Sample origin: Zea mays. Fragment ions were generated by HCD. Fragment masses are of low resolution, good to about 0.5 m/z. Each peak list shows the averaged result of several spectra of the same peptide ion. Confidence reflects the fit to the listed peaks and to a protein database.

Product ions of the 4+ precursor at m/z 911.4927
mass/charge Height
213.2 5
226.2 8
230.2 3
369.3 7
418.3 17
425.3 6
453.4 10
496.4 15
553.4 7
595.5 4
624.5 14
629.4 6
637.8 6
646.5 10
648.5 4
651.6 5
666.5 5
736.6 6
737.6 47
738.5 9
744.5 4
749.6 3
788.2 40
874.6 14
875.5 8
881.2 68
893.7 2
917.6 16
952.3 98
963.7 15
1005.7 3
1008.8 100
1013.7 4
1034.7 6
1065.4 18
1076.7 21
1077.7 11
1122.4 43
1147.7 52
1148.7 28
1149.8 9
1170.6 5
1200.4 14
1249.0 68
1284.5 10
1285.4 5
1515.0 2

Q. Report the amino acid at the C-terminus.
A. Arginine (R)

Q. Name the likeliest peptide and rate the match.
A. {"APEILKPDVIAPGVNILAAWTGAASPTDLDIDSRR": 0.99}

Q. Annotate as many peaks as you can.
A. 418.3 is y(3), 646.5 is y(5), 874.6 is y(7), 637.8 is y(11)(2+), 737.6 is y(14)(2+), 788.2 is y(15)(2+), 881.2 is y(16)(2+), 952.3 is y(18)(2+), 1008.8 is y(19)(2+), 1065.4 is y(20)(2+), 1122.4 is y(21)(2+), 1200.4 is y(23)(2+), 1249.0 is y(24)(2+), 1284.5 is y(25)(2+), 749.6 is b(7), 963.7 is b(9), 1076.7 is b(10), 1147.7 is b(11), 651.6 is b(13)(2+), 1515.0 is b(15), 744.5 is y(6)-17, 1170.6 is y(10)-17, 496.4 is a(5), 624.5 is a(6), 875.5 is y(7) isotope, 1077.7 is b(10) isotope, 1148.7 is b(11) isotope